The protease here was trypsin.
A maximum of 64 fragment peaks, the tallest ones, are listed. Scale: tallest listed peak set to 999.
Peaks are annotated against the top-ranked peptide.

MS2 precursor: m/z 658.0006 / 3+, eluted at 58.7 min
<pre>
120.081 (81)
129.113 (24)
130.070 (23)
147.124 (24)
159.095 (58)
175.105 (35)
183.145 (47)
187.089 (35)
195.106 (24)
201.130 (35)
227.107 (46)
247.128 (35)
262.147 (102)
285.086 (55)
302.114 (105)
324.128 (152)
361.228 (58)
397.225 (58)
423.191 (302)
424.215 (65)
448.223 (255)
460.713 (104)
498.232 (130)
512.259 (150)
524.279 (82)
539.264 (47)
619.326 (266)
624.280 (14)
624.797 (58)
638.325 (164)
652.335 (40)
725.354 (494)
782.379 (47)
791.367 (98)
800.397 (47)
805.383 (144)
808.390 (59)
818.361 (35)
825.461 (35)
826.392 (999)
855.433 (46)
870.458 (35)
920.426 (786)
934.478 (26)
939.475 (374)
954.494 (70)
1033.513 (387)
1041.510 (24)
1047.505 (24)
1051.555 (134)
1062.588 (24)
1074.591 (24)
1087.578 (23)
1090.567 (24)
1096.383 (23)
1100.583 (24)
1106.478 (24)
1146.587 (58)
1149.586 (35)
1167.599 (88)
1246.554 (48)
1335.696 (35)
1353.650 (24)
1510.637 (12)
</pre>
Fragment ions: imm(R) (129.113), y2 (262.147), int(WD) (302.114), b3 (324.128), y3 (361.228), b4 (423.191), b8++ (460.713), int(PVWD) (498.232), y4 (524.279), b6 (619.326), y5 (638.325), parent-NH3+++ (652.335), y6 (725.354), b7 (805.383), y7-H2O (808.390), y7 (826.392), b8 (920.426), y8 (939.475), b9 (1033.513), b10 (1146.587), y10-H2O (1149.586), y10 (1167.599), y11-H2O (1335.696), y11 (1353.650)
Call: GHEVPVWDILTSNYVSR (confidence 0.99)
Precursor error: -2.6 ppm
Bonds covered: 12 of 16
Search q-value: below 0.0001
Measured neutral mass: 1970.980 Da
Stretches of unproven order: G1-E3, P5-V6, S16-R17